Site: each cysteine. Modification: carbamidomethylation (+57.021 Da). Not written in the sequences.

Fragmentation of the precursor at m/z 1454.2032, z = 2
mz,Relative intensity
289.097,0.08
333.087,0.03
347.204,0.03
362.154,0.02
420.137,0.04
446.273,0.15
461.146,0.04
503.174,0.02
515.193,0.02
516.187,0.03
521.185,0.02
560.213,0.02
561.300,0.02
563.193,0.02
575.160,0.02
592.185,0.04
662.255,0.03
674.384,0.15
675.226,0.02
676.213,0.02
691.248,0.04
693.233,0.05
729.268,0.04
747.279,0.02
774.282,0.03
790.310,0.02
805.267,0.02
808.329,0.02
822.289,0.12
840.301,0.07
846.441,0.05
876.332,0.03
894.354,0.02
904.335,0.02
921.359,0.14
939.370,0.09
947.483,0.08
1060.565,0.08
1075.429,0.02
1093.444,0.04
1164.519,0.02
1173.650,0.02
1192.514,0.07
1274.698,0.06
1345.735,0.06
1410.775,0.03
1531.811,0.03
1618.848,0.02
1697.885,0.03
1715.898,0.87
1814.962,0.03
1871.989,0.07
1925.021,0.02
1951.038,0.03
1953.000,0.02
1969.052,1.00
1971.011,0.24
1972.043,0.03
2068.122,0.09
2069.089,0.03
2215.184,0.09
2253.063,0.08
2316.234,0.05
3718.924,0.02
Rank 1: GDCQMTFVPGVPSWATLLTGDLDVATR, 0.99
Modifications: only the fixed ones
Elemental formula: C127H199N33O41S2
Calculated mass: 2906.3943 Da
Precursor mass error: -0.8 ppm
Protein's organism: Streptomyces rimosus
Measured neutral mass: 2906.392 Da
What each peak is: y3 347.204 | y4 446.273 | y5 561.300 | y6 674.384 | y9 947.483 | y10 1060.565 | y11 1173.650 | y12 1274.698 | y13 1345.735 | y14 1531.811 | y15 1618.848 | y16 1715.898 | y17 1814.962 | y18 1871.989 | y19 1969.052 | y20 2068.122 | y21 2215.184 | y22 2316.234 | b3 333.087 | b4 461.146 | b5 592.185 | b6 693.233 | b7 840.301 | b8 939.370 | b10 1093.444 | b11 1192.514 | y16-H2O 1697.885 | y19-H2O 1951.038 | b5-NH3 575.160 | b6-H2O 675.226 | b6-NH3 676.213 | b7-H2O 822.289 | b8-H2O 921.359 | b10-H2O 1075.429 | a11 1164.519 | int(CQ) 289.097 | int(CQM) 420.137 | int(CQMT) 521.185

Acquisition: Material from Streptomyces rimosus subsp. rimosus was analysed. Recorded for this sample: material: cells. The digesting enzyme was trypsin. The instrument was Q Exactive HF. Fragment peaks have been charge-reduced to 1+ wherever their charge could be determined.